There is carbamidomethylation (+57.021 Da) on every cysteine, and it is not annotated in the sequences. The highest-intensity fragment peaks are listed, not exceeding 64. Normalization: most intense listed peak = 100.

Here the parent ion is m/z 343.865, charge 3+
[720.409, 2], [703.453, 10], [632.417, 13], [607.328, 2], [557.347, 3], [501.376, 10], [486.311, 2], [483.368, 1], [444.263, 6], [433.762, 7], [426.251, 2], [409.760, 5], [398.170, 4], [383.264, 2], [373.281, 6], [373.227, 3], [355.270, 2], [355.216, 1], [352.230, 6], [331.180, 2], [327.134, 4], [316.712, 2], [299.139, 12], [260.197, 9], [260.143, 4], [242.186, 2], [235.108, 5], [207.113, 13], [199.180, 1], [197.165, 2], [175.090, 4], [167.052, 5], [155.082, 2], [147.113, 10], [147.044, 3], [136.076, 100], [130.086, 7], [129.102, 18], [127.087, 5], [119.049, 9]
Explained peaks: y1-18 (129.102); y1-17 (130.086); imm(Y) (136.076); y1 (147.113); YA-28 internal (207.113); YA internal (235.108); y2-18 (242.186); MK internal (260.143); y2 (260.197); a2 (299.139); y5^2+ (316.712); b2 (327.134); AMK internal (331.180); y6^2+ (352.230); y3-18 (355.270); MKI internal (373.227); y3 (373.281); b3 (398.170); y7^2+ (433.762); AMKI internal (444.263); y4-18 (483.368); MKIL internal (486.311); y4 (501.376); y5 (632.417); y6 (703.453)
Assignment: YYAMKILK
Estimated probability: 0.99
Chemical formula: C50H80N10O11S | Theoretical neutral mass: 1028.5729 Da | Explained intensity: 84% | Order not shown by the fragments: none

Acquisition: Species of origin: Homo sapiens. Protein digestion was performed with trypsin. Spectra were acquired by HCD fragmentation.